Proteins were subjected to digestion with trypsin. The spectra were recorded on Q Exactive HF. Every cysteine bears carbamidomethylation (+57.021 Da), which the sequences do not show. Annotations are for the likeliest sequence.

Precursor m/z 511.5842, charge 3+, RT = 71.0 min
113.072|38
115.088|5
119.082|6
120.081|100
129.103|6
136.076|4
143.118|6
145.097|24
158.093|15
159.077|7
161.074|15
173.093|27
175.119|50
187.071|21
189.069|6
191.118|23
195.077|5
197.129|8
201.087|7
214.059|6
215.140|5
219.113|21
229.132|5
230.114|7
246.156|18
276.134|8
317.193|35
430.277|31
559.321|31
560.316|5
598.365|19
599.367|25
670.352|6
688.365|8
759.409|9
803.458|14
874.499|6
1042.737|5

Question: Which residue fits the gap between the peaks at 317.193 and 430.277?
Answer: The spacing of 113.084 matches leucine or isoleucine (L/I), whose residue mass is 113.084.

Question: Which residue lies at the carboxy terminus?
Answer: Arginine (R)

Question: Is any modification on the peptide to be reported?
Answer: None.

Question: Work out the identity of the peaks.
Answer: y1-NH3 158.093, a2 161.074, y1 175.119, b2 189.069, y2-NH3 229.132, y2 246.156, y3 317.193, y4 430.277, y5 559.321, y6-H2O 670.352, y6 688.365, y7 759.409

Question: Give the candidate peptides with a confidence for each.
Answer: GMTQAVGEAEEIAAR
Estimated confidence: 99%

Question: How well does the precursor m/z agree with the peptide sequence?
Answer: m/z calculated: 511.5840. Resulting error: +0.5 ppm.

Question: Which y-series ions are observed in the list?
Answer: y1, y2, y3, y4, y5, y6 and y7.

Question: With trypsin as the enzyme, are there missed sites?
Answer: No, none.

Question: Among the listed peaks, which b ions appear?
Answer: b2.